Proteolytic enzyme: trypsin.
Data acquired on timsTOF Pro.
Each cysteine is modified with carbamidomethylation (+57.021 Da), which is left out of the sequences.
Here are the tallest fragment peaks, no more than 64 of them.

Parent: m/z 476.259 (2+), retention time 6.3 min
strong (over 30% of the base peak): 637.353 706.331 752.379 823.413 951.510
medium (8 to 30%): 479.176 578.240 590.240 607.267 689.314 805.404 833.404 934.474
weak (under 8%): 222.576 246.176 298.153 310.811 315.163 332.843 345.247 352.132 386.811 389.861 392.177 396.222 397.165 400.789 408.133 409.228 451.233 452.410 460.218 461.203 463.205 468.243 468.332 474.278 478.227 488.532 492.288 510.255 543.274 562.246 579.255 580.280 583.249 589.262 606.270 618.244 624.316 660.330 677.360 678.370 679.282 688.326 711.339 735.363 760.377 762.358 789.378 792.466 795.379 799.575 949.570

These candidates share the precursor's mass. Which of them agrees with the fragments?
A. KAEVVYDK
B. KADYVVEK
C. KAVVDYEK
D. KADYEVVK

Answer: D, KADYEVVK. Matches among the b and y ions: 3 for A, 6 for B, 3 for C and 9 for D.

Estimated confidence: very high
Annotated peaks: 246.176 y2, 315.163 b3, 345.247 y3, 392.177 int(YEV), 460.218 b4-H2O, 461.203 b4-NH3, 478.227 b4, 479.176 int(ADYE), 589.262 b5-H2O, 590.240 b5-NH3, 607.267 b5, 637.353 y5, 688.326 b6-H2O, 689.314 b6-NH3, 706.331 b6, 752.379 y6, 805.404 b7, 823.413 y7, 951.510 precursor